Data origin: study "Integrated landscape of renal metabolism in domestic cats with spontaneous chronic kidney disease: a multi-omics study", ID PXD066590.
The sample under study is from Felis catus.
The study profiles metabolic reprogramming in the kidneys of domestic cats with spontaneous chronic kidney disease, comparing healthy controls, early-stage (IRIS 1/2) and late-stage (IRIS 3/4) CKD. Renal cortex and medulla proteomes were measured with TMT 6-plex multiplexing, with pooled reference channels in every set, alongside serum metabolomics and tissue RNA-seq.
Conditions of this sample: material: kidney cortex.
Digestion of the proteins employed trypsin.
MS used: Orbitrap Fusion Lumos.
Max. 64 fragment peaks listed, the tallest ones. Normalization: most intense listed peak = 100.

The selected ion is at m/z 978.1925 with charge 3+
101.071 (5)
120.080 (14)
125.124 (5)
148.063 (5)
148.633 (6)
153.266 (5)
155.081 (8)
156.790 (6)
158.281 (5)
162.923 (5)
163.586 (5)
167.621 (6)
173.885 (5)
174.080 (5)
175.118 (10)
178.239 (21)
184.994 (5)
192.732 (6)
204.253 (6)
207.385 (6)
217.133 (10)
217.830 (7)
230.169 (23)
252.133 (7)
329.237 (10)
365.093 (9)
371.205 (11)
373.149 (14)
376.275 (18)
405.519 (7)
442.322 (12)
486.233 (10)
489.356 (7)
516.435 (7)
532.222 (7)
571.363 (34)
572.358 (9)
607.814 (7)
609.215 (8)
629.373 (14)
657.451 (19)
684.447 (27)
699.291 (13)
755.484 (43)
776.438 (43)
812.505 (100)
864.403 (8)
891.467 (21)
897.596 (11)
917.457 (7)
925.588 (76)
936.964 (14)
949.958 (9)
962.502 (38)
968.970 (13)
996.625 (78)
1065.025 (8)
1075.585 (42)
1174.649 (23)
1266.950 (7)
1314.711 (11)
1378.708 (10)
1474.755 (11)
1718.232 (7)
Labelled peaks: y_1 at 175.12; y_6 at 629.37; y_7 at 776.44; y_8 at 891.47; y_9 at 962.50; y_10 at 1075.59; y_11 at 1174.65; y_13 at 1378.71; y_18(2+) at 968.97; b_1 at 329.24; b_2 at 442.32; b_3 at 571.36; b_4 at 684.45; b_5 at 755.48; b_6 at 812.51; b_7 at 925.59; b_8 at 996.63; y_13-64 at 1314.71; a_7 at 897.60; int PG at 155.08; int PGP at 252.13; int C(cam)GM(ox) at 365.09; int PFC(cam)GM(ox) at 609.22; immonium Q at 101.07; immonium F at 120.08; tag ion at 230.17
Best match: (tmt)-VLELAGLAPGPFC(cam)GM(ox)VLADFGAQVVR [99%]
Mods: a TMT 6/10/11-plex tag on the N-terminus, carbamidomethylation on C13 and oxidation on M15; Formula: C130[13C]4H215N32[15N]O36S2; Theoretical neutral mass: 2931.5553 Da; Explained intensity: 68%; Cleavages seen: 16 of 25; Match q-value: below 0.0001; Species: Felis catus